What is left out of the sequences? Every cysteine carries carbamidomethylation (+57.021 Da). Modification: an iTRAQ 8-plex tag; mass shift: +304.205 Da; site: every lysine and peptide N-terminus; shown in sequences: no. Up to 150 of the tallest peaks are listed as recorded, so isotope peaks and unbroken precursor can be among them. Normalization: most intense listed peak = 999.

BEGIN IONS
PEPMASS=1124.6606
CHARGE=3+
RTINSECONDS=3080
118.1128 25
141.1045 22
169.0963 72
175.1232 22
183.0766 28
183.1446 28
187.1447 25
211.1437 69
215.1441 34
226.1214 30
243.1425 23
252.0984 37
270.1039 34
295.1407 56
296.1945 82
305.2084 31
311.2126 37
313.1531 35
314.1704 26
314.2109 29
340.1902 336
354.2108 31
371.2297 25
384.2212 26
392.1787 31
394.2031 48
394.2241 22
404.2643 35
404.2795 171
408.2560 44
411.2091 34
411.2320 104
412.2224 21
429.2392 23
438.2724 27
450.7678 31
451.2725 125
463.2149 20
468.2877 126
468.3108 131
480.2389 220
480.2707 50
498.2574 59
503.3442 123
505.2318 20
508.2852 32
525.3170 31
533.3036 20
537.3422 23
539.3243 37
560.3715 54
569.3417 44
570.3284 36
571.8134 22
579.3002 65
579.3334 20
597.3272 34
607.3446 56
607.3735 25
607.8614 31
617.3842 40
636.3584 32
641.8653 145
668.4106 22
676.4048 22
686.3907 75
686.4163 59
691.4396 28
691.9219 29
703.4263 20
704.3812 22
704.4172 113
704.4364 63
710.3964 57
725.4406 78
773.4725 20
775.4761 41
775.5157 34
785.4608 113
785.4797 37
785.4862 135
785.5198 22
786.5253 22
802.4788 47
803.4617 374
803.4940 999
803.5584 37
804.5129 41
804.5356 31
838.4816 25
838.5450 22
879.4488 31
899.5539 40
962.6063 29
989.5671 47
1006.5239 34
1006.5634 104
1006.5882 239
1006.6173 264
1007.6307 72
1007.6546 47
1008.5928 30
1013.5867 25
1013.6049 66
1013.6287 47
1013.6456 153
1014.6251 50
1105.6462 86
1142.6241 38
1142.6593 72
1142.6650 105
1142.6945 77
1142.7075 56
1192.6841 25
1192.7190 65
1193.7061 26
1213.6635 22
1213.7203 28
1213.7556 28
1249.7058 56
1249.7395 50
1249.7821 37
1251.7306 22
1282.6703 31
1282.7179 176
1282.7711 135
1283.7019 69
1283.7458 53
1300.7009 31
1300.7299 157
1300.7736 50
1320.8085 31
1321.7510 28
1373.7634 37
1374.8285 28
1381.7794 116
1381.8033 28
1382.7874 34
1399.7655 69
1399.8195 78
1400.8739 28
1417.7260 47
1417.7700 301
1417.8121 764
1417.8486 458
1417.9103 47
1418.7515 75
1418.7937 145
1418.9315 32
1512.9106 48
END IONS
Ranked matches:
#1 VVGGSVPLEASVLVTIEPAGSVPALGVTPPVR	0.99
Modifications: only the fixed ones
Molecular formula: C146[13C]7H259N38[15N]O45
Calculated mass: 3370.9382 Da
Bond coverage: 20 of 31
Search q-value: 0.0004
Source protein: Heparan sulfate proteoglycan 2 (HSPG2, A0ABI8AJX6)
Protein's organism: Felis catus
Annotation: {"468.2877": "y4", "569.3417": "y5", "668.4106": "y6", "725.4406": "y7", "1006.6173": "y10", "1192.7190": "y12", "1249.7395": "y13", "1417.8121": "y15", "404.2795": "b1", "503.3442": "b2", "560.3715": "b3", "617.3842": "b4", "704.4172": "b5", "803.4940": "b6", "1013.6287": "b8", "1142.6650": "b9", "1213.7203": "b10", "1300.7299": "b11", "1399.8195": "b12", "1512.9106": "b13", "354.2108": "y3-NH3", "451.2725": "y4-NH3", "989.5671": "y10-NH3", "686.4163": "b5-H2O", "785.4797": "b6-H2O", "1282.7179": "b11-H2O", "1381.7794": "b12-H2O", "313.1531": "internal-PAGS", "314.1704": "internal-LEA", "371.2297": "internal-ASVL", "412.2224": "internal-PAGSV", "438.2724": "internal-PALGV", "498.2574": "internal-PLEAS", "597.3272": "internal-PLEASV", "118.1128": "tag reporter", "1014.6251": "b8 isotope", "1382.7874": "b12-H2O isotope"}

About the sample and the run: The specimen is from Felis catus. Cats were orally infected with Toxoplasma gondii PRU cysts or given PBS, and six organs were harvested on day 7 post-infection. iTRAQ 8-plex proteomics compared infected and control cats in each organ. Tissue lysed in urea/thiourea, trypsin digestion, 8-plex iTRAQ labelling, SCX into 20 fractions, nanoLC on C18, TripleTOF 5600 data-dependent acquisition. Experimental condition: time: 7 days post-infection. The proteins had been digested by trypsin. Recorded on TripleTOF 5600.